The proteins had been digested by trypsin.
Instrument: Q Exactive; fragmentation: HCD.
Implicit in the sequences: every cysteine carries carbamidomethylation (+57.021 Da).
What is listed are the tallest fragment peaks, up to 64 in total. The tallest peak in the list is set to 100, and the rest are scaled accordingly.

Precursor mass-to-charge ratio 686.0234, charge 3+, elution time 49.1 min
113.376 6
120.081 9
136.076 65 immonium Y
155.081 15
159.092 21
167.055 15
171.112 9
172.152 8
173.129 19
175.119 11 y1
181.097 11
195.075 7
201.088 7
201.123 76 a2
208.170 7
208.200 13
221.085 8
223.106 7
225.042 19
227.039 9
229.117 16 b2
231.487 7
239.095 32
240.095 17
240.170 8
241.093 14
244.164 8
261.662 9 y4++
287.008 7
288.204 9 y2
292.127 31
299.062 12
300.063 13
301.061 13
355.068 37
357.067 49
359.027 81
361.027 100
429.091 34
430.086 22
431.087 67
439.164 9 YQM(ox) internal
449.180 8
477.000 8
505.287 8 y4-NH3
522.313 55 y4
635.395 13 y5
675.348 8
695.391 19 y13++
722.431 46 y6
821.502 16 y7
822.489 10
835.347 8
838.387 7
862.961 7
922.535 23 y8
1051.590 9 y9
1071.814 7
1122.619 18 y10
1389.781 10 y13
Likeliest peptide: DIYQM(ox)PGIAETVSLPHIR
Confidence in the match: 0.99
PTMs: oxidation on M5 | Formula: C91H146N24O28S | Share of listed intensity explained: 34% | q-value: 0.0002 | Precursor neutral mass: 2055.048 Da | Order not shown by the fragments: D1-I2, Y3-M5, P6-I8, P15-H16